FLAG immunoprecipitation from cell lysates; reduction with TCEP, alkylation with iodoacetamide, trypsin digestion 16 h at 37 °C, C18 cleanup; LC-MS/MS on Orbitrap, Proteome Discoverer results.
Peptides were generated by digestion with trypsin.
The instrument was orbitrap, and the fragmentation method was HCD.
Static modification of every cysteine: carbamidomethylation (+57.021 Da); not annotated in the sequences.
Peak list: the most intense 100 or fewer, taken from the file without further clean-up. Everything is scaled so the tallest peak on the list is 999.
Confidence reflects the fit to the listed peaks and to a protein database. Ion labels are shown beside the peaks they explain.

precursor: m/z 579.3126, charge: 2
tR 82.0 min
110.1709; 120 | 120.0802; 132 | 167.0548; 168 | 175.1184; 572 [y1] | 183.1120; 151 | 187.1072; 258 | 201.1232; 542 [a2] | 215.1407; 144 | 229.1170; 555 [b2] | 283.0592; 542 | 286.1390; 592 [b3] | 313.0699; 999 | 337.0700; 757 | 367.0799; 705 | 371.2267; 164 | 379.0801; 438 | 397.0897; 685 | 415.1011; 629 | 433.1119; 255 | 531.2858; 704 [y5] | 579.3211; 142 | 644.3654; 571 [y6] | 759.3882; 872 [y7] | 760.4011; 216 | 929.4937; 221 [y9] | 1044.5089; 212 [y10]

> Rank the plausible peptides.
LDGLDLGALDR, probability 99%

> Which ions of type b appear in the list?
b2 and b3.